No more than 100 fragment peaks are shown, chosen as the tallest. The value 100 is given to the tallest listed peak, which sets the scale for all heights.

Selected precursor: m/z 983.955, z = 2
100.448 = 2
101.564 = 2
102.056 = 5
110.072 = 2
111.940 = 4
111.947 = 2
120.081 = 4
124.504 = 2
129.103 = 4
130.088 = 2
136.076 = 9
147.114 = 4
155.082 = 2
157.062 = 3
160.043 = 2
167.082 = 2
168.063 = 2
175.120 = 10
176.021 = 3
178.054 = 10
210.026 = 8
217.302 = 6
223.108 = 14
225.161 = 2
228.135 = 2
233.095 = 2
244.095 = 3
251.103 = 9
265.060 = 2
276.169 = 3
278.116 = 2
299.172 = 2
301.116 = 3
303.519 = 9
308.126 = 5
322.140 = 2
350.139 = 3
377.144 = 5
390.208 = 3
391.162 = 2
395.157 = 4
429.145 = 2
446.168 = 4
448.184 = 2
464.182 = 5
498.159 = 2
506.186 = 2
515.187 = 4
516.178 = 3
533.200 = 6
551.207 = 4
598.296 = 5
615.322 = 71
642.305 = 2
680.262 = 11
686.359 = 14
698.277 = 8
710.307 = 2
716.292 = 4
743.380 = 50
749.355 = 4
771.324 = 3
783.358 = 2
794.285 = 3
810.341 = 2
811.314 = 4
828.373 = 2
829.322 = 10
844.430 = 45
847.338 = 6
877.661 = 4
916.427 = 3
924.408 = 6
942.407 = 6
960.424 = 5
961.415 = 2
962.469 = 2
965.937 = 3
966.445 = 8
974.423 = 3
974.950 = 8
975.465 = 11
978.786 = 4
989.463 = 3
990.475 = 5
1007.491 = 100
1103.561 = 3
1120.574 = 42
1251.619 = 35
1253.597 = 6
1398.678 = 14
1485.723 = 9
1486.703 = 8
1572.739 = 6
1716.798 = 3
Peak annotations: 120.08 [F immonium], 136.08 [Y immonium], 175.12 [y1], 223.11 [a2], 233.10 [b2-H2O], 251.10 [b2], 276.17 [y2], 308.13 [b3], 322.14 [internal SSF], 377.14 [b4-H2O], 390.21 [y3], 395.16 [b4], 464.18 [b5-H2O], 551.21 [b6-H2O], 598.30 [y5-NH3], 615.32 [y5], 686.36 [y6], 698.28 [b7-H2O], 716.29 [b7], 743.38 [y7], 829.32 [b8-H2O], 844.43 [y8], 847.34 [b8], 942.41 [b9-H2O], 960.42 [b9], 974.95 [parent-H2O++], 990.48 [y9-NH3], 1007.49 [y9], 1103.56 [y10-NH3], 1120.57 [y10], 1251.62 [y11], 1398.68 [y12], 1485.72 [y13], 1572.74 [y14], 1716.80 [y16]
Best candidate: SYGSSSFMIYTGAPQNTR
Conf.: very high, 99%
Also possible: none close
Modifications: none
Molecular formula: C85H127N23O29S
Intensity explained: 71%
From protein: Probable endonuclease 4 (nfo, A0ABT6TKI4)
Measured neutral mass: 1965.895 Da
Stretches of unproven order: S1-Y2, P14-Q15

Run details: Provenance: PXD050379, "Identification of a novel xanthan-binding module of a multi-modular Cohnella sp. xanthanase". The sample under study is from Cohnella sp. Conditions of this sample: strain: 56 VKM B-36720; genome: JAZDQE000000000; material: culture supernatant (secretome); extract: in-gel tryptic digest. Protease: trypsin. Instrument and fragmentation method: Q Exactive HF, HCD.